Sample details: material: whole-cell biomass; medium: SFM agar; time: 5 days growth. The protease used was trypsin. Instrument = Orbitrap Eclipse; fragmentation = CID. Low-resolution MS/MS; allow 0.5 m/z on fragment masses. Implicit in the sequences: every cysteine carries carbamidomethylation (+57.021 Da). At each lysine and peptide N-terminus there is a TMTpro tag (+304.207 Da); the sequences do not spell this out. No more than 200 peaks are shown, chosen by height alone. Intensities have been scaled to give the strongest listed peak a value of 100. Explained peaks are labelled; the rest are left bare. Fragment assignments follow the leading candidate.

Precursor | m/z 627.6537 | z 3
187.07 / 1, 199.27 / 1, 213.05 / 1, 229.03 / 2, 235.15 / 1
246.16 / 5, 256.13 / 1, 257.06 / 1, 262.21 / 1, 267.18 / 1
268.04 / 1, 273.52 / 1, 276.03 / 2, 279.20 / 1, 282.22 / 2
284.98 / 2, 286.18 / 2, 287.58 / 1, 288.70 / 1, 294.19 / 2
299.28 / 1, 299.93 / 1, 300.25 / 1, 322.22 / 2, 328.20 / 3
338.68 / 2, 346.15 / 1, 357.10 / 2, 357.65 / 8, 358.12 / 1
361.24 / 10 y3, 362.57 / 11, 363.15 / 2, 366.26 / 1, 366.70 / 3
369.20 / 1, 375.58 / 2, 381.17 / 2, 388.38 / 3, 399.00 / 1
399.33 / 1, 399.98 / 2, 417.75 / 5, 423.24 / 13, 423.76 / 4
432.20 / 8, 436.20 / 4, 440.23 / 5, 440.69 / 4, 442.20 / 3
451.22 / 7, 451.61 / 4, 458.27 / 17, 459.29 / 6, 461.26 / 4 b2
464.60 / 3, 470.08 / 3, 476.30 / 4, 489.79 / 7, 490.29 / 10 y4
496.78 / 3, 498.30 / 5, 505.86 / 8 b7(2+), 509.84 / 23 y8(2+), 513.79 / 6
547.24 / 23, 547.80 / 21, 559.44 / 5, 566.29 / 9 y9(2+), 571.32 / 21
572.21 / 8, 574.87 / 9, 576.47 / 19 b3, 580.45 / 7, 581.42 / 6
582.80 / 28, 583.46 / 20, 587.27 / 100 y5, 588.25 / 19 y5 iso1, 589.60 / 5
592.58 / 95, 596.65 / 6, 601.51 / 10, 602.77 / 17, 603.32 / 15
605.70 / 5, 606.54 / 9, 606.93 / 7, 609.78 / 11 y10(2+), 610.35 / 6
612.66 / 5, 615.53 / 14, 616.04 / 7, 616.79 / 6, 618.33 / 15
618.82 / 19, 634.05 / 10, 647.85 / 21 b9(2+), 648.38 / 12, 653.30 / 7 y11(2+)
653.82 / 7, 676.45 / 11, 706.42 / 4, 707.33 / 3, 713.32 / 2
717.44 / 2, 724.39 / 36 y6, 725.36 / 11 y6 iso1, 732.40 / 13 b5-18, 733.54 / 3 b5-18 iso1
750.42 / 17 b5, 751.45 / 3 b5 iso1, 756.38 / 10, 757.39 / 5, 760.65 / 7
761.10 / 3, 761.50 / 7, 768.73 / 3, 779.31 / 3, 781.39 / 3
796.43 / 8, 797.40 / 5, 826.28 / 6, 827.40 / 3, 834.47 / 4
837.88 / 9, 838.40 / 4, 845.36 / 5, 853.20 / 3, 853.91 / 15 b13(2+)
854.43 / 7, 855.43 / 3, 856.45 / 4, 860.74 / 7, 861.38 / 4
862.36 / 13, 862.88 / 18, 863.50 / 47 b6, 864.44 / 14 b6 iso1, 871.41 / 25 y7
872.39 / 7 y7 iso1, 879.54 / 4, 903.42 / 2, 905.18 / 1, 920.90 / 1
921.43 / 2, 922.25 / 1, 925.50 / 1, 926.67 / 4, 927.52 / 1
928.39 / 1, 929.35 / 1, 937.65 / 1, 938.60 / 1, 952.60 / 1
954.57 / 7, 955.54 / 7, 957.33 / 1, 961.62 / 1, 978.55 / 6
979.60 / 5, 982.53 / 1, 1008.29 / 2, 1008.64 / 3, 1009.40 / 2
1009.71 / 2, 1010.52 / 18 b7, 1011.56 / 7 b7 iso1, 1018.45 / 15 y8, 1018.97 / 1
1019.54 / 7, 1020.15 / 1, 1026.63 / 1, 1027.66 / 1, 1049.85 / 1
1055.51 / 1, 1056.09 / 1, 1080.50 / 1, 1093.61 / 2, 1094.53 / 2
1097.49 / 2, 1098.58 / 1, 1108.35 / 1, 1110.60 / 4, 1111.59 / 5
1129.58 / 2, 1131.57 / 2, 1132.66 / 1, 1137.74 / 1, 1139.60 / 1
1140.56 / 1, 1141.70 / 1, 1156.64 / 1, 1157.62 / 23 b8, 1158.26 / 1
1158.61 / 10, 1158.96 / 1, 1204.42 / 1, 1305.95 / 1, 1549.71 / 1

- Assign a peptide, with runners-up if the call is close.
  GVDSSLFFHPEGER 99%

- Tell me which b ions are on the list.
  b2, b3, b5, b6, b7, b8, b9 and b13.

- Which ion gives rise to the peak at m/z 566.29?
  m/z 566.29 is identified as y9(2+), representing the last 9 residues (LFFHPEGER), charge 2+.